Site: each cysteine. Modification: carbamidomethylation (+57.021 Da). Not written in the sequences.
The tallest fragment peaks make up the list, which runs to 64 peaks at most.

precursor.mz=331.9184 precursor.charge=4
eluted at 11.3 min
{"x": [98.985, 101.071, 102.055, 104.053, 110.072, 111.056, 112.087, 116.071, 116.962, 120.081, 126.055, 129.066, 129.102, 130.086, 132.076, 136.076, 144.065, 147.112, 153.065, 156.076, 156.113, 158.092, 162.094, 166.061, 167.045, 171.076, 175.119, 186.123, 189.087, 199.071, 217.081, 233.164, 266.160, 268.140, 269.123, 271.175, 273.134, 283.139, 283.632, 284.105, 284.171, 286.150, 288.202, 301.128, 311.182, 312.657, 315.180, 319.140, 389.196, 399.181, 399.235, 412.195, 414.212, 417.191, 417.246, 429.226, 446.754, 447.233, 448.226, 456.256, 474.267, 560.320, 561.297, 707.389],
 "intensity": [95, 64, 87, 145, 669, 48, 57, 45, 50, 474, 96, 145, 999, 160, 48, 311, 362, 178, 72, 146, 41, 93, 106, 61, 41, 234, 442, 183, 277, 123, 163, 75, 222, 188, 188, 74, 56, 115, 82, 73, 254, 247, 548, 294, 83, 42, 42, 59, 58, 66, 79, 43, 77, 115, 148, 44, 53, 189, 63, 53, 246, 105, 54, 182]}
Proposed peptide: TDTDGKFLYHK
Probability: 99%
Modified residues: none
Calculated mass: 1323.6459 Da
Matched intensity: 47%
Bond coverage: 7 of 10
From protein: Protein AMBP (AMBP, P02760)
Marked peaks:
110.072  imm(H)
120.081  imm(F)
129.102  y1-H2O
130.086  y1-NH3
136.076  imm(Y)
147.112  y1
189.087  a2
199.071  b2-H2O
217.081  b2
266.160  y2-H2O
284.171  y2
301.128  b6-NH3 2+
414.212  int(LYH)
429.226  y3-H2O
446.754  y7 2+
447.233  y3
560.320  y4
707.389  y5

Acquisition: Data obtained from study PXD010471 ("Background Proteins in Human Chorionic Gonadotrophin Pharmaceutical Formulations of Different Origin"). The sample was taken from Homo sapiens. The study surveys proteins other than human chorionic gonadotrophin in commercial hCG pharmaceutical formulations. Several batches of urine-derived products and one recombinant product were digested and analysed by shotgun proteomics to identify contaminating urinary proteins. enzyme=trypsin. Acquisition details: instrument Q Exactive, fragmentation HCD.